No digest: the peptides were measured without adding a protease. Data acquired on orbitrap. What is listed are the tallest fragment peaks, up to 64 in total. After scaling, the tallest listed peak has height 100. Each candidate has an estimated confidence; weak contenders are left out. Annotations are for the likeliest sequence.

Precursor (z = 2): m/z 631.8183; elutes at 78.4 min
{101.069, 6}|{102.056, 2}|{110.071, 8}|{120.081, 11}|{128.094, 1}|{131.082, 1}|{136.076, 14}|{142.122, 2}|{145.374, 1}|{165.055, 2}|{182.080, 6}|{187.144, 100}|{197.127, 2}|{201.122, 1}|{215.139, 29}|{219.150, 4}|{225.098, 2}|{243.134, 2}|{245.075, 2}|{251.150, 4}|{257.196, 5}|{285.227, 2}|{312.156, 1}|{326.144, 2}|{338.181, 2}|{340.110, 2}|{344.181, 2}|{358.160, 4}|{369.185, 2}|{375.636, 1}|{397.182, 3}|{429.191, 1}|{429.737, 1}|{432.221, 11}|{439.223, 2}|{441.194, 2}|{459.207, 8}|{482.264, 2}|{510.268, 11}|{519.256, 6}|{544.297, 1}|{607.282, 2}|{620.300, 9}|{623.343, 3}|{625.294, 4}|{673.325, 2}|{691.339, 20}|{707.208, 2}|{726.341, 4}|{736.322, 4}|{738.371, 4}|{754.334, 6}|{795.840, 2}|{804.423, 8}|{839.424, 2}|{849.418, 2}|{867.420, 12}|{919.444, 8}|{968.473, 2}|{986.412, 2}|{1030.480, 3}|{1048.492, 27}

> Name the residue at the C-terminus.
Tyrosine, Y.

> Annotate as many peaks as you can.
y1 at 182.080 | y3 at 432.221 | y4 at 519.256 | y5 at 620.300 | y6 at 691.339 | y7 at 804.423 | y8 at 919.444 | y9 at 1048.492 | b2 at 215.139 | b3 at 344.181 | b4 at 459.207 | b9 at 968.473 | y6-H2O at 673.325 | y9-H2O at 1030.480 | b2-H2O at 197.127 | b4-H2O at 441.194 | a2 at 187.144 | int(SH) at 225.098 | int(LE) at 243.134 | int(ED) at 245.075 | int(HL) at 251.150 | int(TSH) at 326.144 | int(SHL) at 338.181 | int(LED) at 358.160 | int(ATSH) at 397.182 | imm(E) at 102.056 | imm(H) at 110.071 | imm(Y) at 136.076

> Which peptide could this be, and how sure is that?
TLEDIATSHLY [near certain]

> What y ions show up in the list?
y1, y3, y4, y5, y6, y7, y8 and y9.